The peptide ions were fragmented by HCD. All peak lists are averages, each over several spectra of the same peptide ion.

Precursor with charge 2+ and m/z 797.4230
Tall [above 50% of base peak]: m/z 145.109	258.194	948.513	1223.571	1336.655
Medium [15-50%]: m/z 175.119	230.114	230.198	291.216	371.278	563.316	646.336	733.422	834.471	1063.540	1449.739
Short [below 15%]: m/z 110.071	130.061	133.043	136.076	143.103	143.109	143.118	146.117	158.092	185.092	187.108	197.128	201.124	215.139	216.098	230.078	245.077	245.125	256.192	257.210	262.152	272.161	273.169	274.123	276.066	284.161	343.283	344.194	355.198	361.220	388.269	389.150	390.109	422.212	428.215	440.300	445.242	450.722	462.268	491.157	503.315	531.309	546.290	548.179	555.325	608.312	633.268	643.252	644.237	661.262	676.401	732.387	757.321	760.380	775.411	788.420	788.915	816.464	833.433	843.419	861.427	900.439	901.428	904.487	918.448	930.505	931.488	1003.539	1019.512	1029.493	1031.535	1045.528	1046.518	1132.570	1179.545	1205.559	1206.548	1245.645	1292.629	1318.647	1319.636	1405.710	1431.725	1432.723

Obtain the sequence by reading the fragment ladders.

The precursor at m/z 797.4230, charge 2+, has a neutral mass of 1592.831 Da.

y ladder, starting at 19.018 for water plus a proton, read from the C-terminus:
y1 175.119: +156.101 = R
y2 262.152: +87.033 = S
y3 361.220: +99.068 = V
y4 462.268: +101.048 = T
y5 563.316: +101.048 = T
y6 676.401: +113.085 = L/I
y7 733.422: +57.021 = G
y8 834.471: +101.049 = T
y9 948.513: +114.042 = N
y10 1063.540: +115.027 = D
y? 1223.571: +160.031 = possibly C + G
y? 1336.655: +113.084 = L/I
Remainder from the last y ion to MH+: 257.18 = L/I with the terminal +144.10

Reading from the N-terminal end, the b series starts at a proton (1.007):
b1 258.194: +257.187 = L/I with the terminal +144.10
b2 371.278: +113.084 = L/I
b? 531.309: +160.031 = possibly C + G
b? 646.336: +115.027 = D
b? 760.380: +114.044 = N
b? 861.427: +101.047 = T
b? 918.448: +57.021 = G
b? 1031.535: +113.087 = L/I

Reading, N- to C-terminus: (itraq4)-LL{160.031}DNTGLTTVSR (unresolved stretches are given as masses). Leu and Ile weigh the same, so both are written L.

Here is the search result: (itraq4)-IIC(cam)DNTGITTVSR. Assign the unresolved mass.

Gap 160.031 -> C(cam) (160.031)
Calculated mass 1592.831 Da; observed 1592.831 Da.

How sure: 99%
Interpreted peaks: imm(C(cam)) = 133.043 | intact tag = 145.109 | y1-NH3 = 158.092 | y1 = 175.119 | internal VS = 187.108 | internal IT-H2O = 197.128 | internal TV = 201.124 | internal IT = 215.139 | internal NT = 216.098 | internal DN = 230.078 | a1 = 230.198 | y2-NH3 = 245.125 | b1 = 258.194 | y2 = 262.152 | internal TGI = 272.161 | internal IC(cam) = 274.123 | internal C(cam)D = 276.066 | a2 = 343.283 | y3-NH3 = 344.194 | y3 = 361.220 | b2 = 371.278 | internal IC(cam)D = 389.150 | internal C(cam)DN = 390.109 | y4-NH3 = 445.242 | y4 = 462.268 | internal C(cam)DNT = 491.157 | a3 = 503.315 | b3 = 531.309 | y5-NH3 = 546.290 | y5 = 563.316 | b4 = 646.336 | y6 = 676.401 | a5 = 732.387 | y7 = 733.422 | b5 = 760.380 | p-H2O 2+ = 788.420 | p-NH3 2+ = 788.915 | y8-H2O = 816.464 | a6 = 833.433 | y8 = 834.471 | b6-H2O = 843.419 | b6 = 861.427 | b7-H2O = 900.439 | b7-NH3 = 901.428 | b7 = 918.448 | y9-H2O = 930.505 | y9-NH3 = 931.488 | y9 = 948.513 | a8 = 1003.539 | b8 = 1031.535 | y10-H2O = 1045.528 | y10-NH3 = 1046.518 | y10 = 1063.540 | y11-H2O = 1205.559 | y11-NH3 = 1206.548 | y11 = 1223.571 | y12-H2O = 1318.647 | y12-NH3 = 1319.636 | y12 = 1336.655